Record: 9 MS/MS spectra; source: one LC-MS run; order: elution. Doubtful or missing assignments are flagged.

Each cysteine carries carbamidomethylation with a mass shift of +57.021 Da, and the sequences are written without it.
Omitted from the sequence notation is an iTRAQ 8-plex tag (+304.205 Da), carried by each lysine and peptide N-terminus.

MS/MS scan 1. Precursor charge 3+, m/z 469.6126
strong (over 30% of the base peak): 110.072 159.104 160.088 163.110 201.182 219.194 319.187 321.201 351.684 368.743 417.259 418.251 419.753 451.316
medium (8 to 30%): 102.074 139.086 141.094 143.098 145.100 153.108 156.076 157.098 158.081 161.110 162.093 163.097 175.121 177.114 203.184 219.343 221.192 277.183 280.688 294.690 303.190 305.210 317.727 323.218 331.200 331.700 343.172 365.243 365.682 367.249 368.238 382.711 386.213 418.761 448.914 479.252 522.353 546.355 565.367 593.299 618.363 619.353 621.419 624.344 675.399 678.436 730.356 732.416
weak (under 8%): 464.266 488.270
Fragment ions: 451.316 = y1; 294.690 = y2 2+; 546.355 = b2; 675.399 = b3; 732.416 = b4; 110.072 = H immonium; 305.210 = cleaved tag
Top hit: IQEGSHK
Est. probability: 90%
Order not shown by the fragments: I1-Q2

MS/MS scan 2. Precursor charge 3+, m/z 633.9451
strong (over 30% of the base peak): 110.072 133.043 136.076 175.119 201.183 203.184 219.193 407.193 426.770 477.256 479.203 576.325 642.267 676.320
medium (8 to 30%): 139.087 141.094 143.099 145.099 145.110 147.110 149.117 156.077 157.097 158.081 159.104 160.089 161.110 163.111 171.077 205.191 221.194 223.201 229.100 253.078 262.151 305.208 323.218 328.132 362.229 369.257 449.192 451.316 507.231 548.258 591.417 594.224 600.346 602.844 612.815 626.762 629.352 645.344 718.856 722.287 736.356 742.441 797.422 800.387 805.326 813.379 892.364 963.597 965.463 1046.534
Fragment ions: 175.119 = y1; 262.151 = y2; 479.203 = y4; 642.267 = y5; 805.326 = y6; 892.364 = y7; 362.229 = b1; 477.256 = b2; 576.325 = b3; 736.356 = b4; 133.043 = C(cam) immonium; 136.076 = Y immonium
Top hit: GDVCTGNSYYGCSR
Est. probability: 99%
Order not shown by the fragments: T5-N7, G11-C12

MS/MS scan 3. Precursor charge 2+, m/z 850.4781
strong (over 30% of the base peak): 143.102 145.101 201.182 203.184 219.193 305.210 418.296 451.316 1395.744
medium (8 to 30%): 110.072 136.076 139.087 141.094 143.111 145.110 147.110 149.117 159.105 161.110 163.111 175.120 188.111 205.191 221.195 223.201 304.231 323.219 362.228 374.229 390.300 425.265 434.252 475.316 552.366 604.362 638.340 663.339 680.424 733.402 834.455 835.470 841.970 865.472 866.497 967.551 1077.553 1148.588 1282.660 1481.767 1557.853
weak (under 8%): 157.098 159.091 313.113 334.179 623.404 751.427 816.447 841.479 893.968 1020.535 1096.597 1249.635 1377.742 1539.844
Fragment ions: 451.316 = y1; 552.366 = y2; 623.404 = y3; 680.424 = y4; 866.497 = y5; 967.551 = y6; 1096.597 = y7; 1282.660 = y9; 418.296 = b1; 475.316 = b2; 604.362 = b3; 733.402 = b4; 834.455 = b5; 1020.535 = b6; 1077.553 = b7; 1148.588 = b8; 1249.635 = b9; 816.447 = b5-H2O; 390.300 = a1; 841.479 = parent-H2O 2+; 841.970 = parent-NH3 2+; 159.091 = W immonium; 305.210 = cleaved tag
Top hit: IGEETWGATK
Est. probability: 99%
Order not shown by the fragments: none

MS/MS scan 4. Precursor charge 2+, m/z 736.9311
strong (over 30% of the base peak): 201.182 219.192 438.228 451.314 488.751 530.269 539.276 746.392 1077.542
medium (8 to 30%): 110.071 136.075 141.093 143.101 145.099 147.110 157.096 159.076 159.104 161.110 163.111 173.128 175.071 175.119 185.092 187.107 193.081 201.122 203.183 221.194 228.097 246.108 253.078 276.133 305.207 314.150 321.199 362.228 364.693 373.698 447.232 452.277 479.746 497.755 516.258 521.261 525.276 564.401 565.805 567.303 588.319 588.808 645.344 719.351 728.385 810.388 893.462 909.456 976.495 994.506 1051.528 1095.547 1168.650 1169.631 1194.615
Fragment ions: 451.314 = y1; 564.401 = y2; 452.277 = b1; 567.303 = b2; 810.388 = b4; 909.456 = b5
Top hit: FDENVIK
Est. probability: 90%
Order not shown by the fragments: E3-N4

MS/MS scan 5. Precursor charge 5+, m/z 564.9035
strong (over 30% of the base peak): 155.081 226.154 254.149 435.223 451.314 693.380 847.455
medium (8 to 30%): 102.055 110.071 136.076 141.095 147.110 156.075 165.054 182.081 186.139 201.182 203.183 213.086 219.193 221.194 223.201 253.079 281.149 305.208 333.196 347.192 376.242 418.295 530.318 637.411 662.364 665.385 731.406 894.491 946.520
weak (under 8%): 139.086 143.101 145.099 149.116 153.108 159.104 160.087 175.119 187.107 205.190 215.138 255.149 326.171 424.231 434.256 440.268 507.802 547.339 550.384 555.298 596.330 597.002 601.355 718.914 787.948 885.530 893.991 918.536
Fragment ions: 175.119 = y1; 601.355 = y10 2+; 731.406 = y12 2+; 787.948 = y13 2+; 893.991 = y15 2+; 596.330 = y15 3+; 418.295 = b1; 547.339 = b2; 662.364 = b3; 102.055 = E immonium; 110.071 = H immonium; 136.076 = Y immonium; 894.491 = y15 2+ isotope
Top hit: IEDVSGEPDLPYHTVHRPSIVR
Est. probability: 90%
Order not shown by the fragments: V4-E7, P8-D9, P11-Y12, H13-V21

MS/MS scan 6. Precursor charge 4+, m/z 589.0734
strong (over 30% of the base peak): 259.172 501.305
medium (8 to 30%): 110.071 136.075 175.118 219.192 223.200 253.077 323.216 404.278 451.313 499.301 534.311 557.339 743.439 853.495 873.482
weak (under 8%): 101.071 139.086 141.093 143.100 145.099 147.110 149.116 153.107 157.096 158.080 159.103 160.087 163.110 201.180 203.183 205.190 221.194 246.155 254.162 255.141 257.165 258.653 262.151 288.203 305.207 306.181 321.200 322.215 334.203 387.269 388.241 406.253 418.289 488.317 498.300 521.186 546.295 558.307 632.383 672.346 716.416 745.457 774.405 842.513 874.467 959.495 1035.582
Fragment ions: 451.313 = y1; 558.307 = y7 2+; 672.346 = y9 2+; 406.253 = b1; 534.311 = b2; 774.405 = b11 2+; 716.416 = b4-H2O; 101.071 = Q immonium; 110.071 = H immonium; 136.075 = Y immonium; 305.207 = cleaved tag
Top hit: TQVTLYPMHDGLNQK
Est. probability: 90%
Order not shown by the fragments: V3-Y6, P7-M8, H9-G11, L12-Q14

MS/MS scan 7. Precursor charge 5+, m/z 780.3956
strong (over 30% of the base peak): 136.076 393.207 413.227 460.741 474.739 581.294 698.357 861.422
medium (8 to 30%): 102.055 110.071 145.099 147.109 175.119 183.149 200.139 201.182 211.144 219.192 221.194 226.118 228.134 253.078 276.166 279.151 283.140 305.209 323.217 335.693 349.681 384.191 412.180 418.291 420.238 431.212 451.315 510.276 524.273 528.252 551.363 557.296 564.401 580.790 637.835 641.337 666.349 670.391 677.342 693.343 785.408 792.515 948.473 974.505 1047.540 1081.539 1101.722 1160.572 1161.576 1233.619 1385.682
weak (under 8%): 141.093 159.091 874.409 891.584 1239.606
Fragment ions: 175.119 = y1; 276.166 = y2; 413.227 = y3; 528.252 = y4; 641.337 = y5; 698.357 = y6; 349.681 = y6 2+; 861.422 = y7; 431.212 = y7 2+; 974.505 = y8; 1160.572 = y10; 580.790 = y10 2+; 1385.682 = y12; 693.343 = y12 2+; 1233.619 = y22 2+; 420.238 = b1; 557.296 = b2; 279.151 = b2 2+; 670.391 = b3; 335.693 = b3 2+; 785.408 = b4; 393.207 = b4 2+; 948.473 = b5; 474.739 = b5 2+; 1047.540 = b6; 524.273 = b6 2+; 1161.576 = b7; 581.294 = b7 2+; 637.835 = b8 2+; 666.349 = b9 2+; 183.149 = internal PL-CO; 200.139 = internal NI-CO; 211.144 = internal PL; 226.118 = internal PQ; 228.134 = internal NI; 283.140 = internal PQG; 412.180 = internal PQGE; 102.055 = E immonium; 110.071 = H immonium; 136.076 = Y immonium
Top hit: DHIDYVNIGTPLSNQHYLGAPQGEIYGLDHTR
Est. probability: 99%
Order not shown by the fragments: P11-A20, P21-Q22, G23-E24

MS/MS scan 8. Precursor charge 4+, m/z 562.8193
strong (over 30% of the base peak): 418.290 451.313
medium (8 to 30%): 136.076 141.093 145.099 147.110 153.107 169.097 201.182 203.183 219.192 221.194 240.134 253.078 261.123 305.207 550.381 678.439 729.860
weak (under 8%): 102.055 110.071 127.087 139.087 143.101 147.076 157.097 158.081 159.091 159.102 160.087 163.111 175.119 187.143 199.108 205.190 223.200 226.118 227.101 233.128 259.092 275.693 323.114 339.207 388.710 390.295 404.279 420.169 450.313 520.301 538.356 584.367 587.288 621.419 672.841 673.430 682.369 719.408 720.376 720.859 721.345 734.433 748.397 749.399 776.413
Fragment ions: 451.313 = y1; 339.207 = y3 2+; 734.433 = y4; 520.301 = b3; 719.408 = b5; 776.413 = b6; 102.055 = E immonium
Top hit: SGAAQGLAEVVGGLGPEK
Est. probability: 75%
Could also be: something else (25%)

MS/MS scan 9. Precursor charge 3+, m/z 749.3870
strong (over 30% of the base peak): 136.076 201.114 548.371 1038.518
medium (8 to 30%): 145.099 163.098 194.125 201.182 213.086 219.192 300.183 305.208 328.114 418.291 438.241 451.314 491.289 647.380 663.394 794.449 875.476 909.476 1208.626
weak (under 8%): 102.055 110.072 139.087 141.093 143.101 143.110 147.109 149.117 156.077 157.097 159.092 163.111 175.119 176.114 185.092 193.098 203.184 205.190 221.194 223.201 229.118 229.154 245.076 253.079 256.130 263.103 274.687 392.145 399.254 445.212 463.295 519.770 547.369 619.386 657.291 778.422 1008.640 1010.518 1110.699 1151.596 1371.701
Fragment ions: 451.314 = y1; 548.371 = y2; 274.687 = y2 2+; 663.394 = y3; 778.422 = y4; 875.476 = y5; 438.241 = y5 2+; 519.770 = y6 2+; 491.289 = b1; 647.380 = b3; 794.449 = b4; 909.476 = b5; 1038.518 = b6; 1151.596 = b7; 1208.626 = b8; 1371.701 = b9; 463.295 = a1; 619.386 = a3; 1010.518 = a6; 157.097 = internal GV; 185.092 = internal PD-CO; 213.086 = internal PD; 245.076 = internal DE; 263.103 = internal FD; 328.114 = internal PDD; 392.145 = internal FDE; 102.055 = E immonium; 136.076 = Y immonium; 159.092 = W immonium
Top hit: WGVFDEIGYPDDPK
Est. probability: 99%
Order not shown by the fragments: G2-V3

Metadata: The specimen is from Penaeus vannamei. The sample: material: hepatopancreas; treatment: white spot syndrome virus infection; time: 12 h post infection. Digestion protease: trypsin. Spectra from Q Exactive HF.